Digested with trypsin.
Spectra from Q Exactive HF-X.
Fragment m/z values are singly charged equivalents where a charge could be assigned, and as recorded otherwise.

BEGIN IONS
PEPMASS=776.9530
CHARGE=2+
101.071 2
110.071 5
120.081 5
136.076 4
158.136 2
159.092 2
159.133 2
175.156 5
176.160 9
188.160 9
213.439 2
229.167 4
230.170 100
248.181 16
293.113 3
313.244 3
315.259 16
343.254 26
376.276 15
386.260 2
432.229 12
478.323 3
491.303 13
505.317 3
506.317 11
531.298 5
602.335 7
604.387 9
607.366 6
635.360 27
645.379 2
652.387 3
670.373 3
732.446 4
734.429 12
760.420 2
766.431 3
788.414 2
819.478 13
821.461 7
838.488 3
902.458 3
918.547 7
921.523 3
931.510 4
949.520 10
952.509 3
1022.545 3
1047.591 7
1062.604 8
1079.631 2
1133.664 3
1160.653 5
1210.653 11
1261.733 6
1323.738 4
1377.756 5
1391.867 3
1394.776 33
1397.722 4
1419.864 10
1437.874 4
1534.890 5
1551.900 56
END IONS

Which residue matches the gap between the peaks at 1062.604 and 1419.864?
Between the peaks lies a gap of 357.260, matching lysine (K) with a TMT 6/10/11-plex tag, for which the residue mass is 357.258.

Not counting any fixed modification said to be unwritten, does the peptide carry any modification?
The answer is yes: a TMT 6/10/11-plex tag on the N-terminus and a TMT 6/10/11-plex tag on K8.

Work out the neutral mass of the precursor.
1551.891 Da, obtained as 2 × (m/z − 1.00728).

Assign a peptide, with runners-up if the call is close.
1. [TMT6plex]-LYEVSQLK[TMT6plex]D, probability 0.99

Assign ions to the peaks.
101.071 [imm. Q], 136.076 [imm. Y], 230.170 [cleaved tag], 315.259 [a1], 343.254 [b1], 478.323 [a2], 491.303 [y2], 506.317 [b2], 604.387 [y3], 607.366 [a3], 635.360 [b3], 732.446 [y4], 734.429 [b4], 819.478 [y5], 821.461 [b5], 918.547 [y6], 921.523 [a6], 931.510 [b6-H2O], 949.520 [b6], 1047.591 [y7], 1062.604 [b7], 1210.653 [y8], 1391.867 [a8], 1419.864 [b8]

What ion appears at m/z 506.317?
Ion: b2. m/z: 506.317. Corresponds to the first 2 residues (LY), charge 1+.